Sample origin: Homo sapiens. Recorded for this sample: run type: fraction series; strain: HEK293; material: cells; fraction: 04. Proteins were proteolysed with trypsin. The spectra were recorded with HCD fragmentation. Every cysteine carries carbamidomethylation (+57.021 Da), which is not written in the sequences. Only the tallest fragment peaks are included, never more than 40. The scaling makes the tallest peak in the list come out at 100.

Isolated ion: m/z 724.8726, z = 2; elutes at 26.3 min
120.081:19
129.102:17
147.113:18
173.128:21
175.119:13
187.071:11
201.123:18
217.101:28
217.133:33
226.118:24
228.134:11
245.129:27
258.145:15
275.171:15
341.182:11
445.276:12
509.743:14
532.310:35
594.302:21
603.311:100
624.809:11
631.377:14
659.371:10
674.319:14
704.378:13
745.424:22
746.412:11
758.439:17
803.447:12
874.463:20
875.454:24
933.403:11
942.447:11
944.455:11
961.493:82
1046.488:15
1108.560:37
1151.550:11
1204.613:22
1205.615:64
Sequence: [Carbamyl]-SLPFSENVSAVQK, 0.99
Calculated mass: 1447.7307 Da
Error: -0.0 ppm
Bonds covered: 10 of 12
From protein: Serine/threonine-protein kinase N2 (PKN2, Q16513)
Residues: 21-33
Taxon: Homo sapiens
Measured neutral mass: 1447.731 Da
Stretches of unproven order: S1-L2, A10-V11
Fragment assignments: 120.081 imm. F; 129.102 y1-18; 147.113 y1; 217.133 int(PF-28); 226.118 b2-18; 228.134 int(VQ); 245.129 int(PF); 258.145 y2-17; 275.171 y2; 341.182 b3; 445.276 y4; 532.310 y5; 594.302 y11-18^2; 603.311 y11^2; 631.377 y6; 745.424 y7; 874.463 y8; 961.493 y9; 1108.560 y10; 1205.615 y11